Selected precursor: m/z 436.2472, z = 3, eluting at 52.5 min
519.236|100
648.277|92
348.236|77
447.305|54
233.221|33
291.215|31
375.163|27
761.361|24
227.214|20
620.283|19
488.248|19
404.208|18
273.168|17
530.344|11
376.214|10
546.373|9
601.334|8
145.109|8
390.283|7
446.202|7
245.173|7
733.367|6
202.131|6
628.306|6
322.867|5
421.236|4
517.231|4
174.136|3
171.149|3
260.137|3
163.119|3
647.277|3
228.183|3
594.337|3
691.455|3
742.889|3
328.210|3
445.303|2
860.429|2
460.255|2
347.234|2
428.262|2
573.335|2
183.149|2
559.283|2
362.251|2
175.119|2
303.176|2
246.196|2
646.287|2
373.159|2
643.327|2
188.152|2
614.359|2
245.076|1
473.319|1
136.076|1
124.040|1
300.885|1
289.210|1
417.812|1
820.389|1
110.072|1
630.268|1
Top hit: (itraq4)-GAMDELVVGK(itraq4) (prob. 0.99)
Chemical formula: C51[13C]6H99N13[15N]2O17S | Calculated mass: 1305.7206 Da | Mass error: -0.6 ppm | Matched intensity: 69% | Backbone bonds with an ion: 9 of 9 | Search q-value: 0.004 | Measured neutral mass: 1305.720 Da | Order not shown by the fragments: none
Fragment ions: 291.215 (y1), 348.236 (y2), 447.305 (y3), 546.373 (y4), 202.131 (b1), 273.168 (b2), 404.208 (b3), 519.236 (b4), 648.277 (b5), 761.361 (b6), 860.429 (b7), 630.268 (b5-H2O), 174.136 (a1), 245.173 (a2), 376.214 (a3), 620.283 (a5), 733.367 (a6), 245.076 (internal-DE), 145.109 (whole tag)

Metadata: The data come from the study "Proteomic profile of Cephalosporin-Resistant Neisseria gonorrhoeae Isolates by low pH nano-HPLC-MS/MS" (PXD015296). Organism of origin: Neisseria gonorrhoeae. Conditions of this sample: material: cells; medium: GC agar; time: 20 h growth; extract: whole-cell lysate, tryptic peptides; itraq channels: reference strain ATCC 49226 (114) and three cephalosporin-resistant clinical isolates (115, 116, 117). Protease: trypsin. These spectra were measured on Q Exactive.